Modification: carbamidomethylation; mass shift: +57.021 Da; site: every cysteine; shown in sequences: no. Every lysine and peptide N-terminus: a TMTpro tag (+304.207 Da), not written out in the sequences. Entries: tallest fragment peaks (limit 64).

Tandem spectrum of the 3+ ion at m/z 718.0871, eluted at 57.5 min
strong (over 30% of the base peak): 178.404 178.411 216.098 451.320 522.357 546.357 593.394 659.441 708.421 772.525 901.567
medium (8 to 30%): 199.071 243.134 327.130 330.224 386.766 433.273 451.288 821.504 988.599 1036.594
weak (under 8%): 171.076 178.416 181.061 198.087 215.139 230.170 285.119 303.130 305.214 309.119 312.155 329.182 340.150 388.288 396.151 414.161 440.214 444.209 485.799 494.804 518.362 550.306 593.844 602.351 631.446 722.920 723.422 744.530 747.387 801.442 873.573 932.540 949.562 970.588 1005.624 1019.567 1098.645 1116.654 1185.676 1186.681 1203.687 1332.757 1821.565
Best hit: QLLLESQSQLDAAK
How sure: 99%
Mods: only the fixed ones | Formula: C82[13C]14H164N20[15N]4O30 | Monoisotopic mass: 2151.2396 Da | Intensity explained: 72% | Cleavages seen: 13 of 13 | Protein match: Ribosome-binding protein 1 (RRBP1, Q9P2E9) | Location: 1228-1241 | Observed mass: 2151.239 Da | Residues whose order the peaks leave open: none
Interpreted peaks:
| m/z | ion |
|---|---|
| 198.087 | internal-SQ-H2O |
| 215.139 | internal-LE-CO |
| 216.098 | internal-SQ |
| 243.134 | internal-LE |
| 285.119 | internal-SQS-H2O |
| 303.130 | internal-SQS |
| 305.214 | tag ion |
| 329.182 | internal-SQL |
| 433.273 | b1 |
| 444.209 | internal-SQLD |
| 451.320 | y1 |
| 518.362 | a2 |
| 522.357 | y2 |
| 546.357 | b2 |
| 593.394 | y3 |
| 631.446 | a3 |
| 659.441 | b3 |
| 708.421 | y4 |
| 744.530 | a4 |
| 772.525 | b4 |
| 821.504 | y5 |
| 873.573 | a5 |
| 901.567 | b5 |
| 932.540 | y6-NH3 |
| 949.562 | y6 |
| 970.588 | b6-H2O |
| 988.599 | b6 |
| 1019.567 | y7-NH3 |
| 1036.594 | y7 |
| 1098.645 | b7-H2O |
| 1116.654 | b7 |
| 1185.676 | b8-H2O |
| 1203.687 | b8 |

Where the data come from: Derived from Homo sapiens. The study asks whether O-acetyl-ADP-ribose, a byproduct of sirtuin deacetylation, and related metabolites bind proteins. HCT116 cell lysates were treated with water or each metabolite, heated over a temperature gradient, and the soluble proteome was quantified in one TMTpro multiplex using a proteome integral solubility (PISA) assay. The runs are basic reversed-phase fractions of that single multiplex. Recorded for this sample: strain: HCT116; material: cell lysate; extract: soluble fraction after 48-58 °C heat gradient; multiplexed treatments: water control, O-acetyl-ADP-ribose, ADP-ribose, nicotinamide, NAD, AMP (1 mM each). Proteins were cut into peptides with trypsin. The measurements used Orbitrap Fusion Lumos as the mass spectrometer and HCD for fragmentation.